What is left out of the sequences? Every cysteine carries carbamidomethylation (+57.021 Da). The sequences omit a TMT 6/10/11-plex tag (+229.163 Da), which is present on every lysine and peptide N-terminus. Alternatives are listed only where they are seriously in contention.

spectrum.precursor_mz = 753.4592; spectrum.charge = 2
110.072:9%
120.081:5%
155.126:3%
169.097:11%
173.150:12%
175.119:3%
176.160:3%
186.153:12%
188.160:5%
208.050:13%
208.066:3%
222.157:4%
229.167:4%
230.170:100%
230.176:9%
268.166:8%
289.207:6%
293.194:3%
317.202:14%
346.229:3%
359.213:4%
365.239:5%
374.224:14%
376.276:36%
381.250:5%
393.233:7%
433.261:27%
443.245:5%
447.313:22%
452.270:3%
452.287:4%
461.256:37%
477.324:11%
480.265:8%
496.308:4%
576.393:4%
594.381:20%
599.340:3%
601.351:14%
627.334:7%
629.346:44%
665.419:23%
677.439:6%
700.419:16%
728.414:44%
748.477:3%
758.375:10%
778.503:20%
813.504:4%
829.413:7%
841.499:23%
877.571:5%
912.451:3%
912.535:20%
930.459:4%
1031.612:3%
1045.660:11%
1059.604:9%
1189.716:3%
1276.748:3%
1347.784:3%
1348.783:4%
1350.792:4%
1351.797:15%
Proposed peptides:
1) SGSPAVLAFAK, probability 0.99
Theoretical neutral mass: 1504.9019 Da
Mass error: +1.3 ppm
Matched intensity: 73%
Bond coverage: 9 of 10
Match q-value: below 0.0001
Protein match: Nuclear pore membrane glycoprotein 210 (NUP210, Q8TEM1)
Position in protein: 1725-1735
Species: Homo sapiens
Precursor neutral mass: 1504.904 Da
Order not shown by the fragments: P4-A5
Ion assignments: 376.28 is y1, 447.31 is y2, 594.38 is y3, 665.42 is y4, 778.50 is y5, 877.57 is y6, 1045.66 is y8, 1189.72 is y10, 317.20 is b1, 374.22 is b2, 461.26 is b3, 629.35 is b5, 728.41 is b6, 841.50 is b7, 912.54 is b8, 1059.60 is b9, 443.25 is b3-18, 289.21 is a1, 346.23 is a2, 433.26 is a3, 601.35 is a5, 700.42 is a6, 813.50 is a7, 1031.61 is a9, 169.10 is internal PA, 268.17 is internal PAV, 381.25 is internal PAVL, 452.29 is internal PAVLA, 120.08 is immonium F, 230.17 is whole tag
Likely interfering peptide: YSFMATVTK (2+, m/z 753.43): 477.32 is y2, 480.27 is b2, 576.39 is y3, 627.33 is b3, 677.44 is y4, 748.48 is y5, 758.38 is b4, 829.41 is b5, 930.46 is b6

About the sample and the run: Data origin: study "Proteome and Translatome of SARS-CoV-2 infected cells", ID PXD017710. Species sampled: Homo sapiens. The sample: run type: fraction series; material: cells; fraction: 7. The peptides come from proteins digested with trypsin. Run on Q Exactive HF, fragmented with HCD.